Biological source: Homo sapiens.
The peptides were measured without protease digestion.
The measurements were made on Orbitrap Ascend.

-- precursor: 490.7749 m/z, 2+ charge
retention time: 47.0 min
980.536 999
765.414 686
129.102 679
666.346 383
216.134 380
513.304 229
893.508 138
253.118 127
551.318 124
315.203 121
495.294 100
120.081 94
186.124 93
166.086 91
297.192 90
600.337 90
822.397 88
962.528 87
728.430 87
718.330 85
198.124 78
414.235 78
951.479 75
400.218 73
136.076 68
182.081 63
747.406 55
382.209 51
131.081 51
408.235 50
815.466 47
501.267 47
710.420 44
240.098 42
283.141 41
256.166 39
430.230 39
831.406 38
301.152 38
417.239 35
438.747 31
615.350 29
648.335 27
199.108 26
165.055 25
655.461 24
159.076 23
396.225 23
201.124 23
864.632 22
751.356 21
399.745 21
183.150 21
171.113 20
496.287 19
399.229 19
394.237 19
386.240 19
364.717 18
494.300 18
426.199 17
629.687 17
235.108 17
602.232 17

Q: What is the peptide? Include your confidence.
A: SKVDGKLSF, probability 0.99

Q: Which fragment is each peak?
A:
166.09: y1 +F
253.12: y2 +S
494.30: y4 +KL
551.32: y5 +G
666.35: y6 +D
765.41: y7 +V
893.51: y8 +K
216.13: b2 +SK
315.20: b3 +V
430.23: b4 +D
615.35: b6 +GK
728.43: b7 +L
364.72: b7++
815.47: b8 +S
408.24: b8++
235.11: y2-H2O
648.34: y6-H2O
747.41: y7-H2O
438.75: y8-NH3++
198.12: b2-H2O
199.11: b2-NH3
297.19: b3-H2O
710.42: b7-H2O
399.23: b8-H2O++
980.54: precursor
186.12: internal GK
201.12: internal LS
301.15: internal DGK
386.24: internal GKLS
400.22: internal KVDG
414.24: internal DGKL
120.08: imm(F)

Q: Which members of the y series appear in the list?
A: y1, y2, y4, y5, y6, y7 and y8.

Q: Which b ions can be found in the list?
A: b2, b3, b4, b6, b7 and b8.

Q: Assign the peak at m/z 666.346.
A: m/z 666.346 is assigned as y6, that is, the last 6 residues (DGKLSF), charge 1+.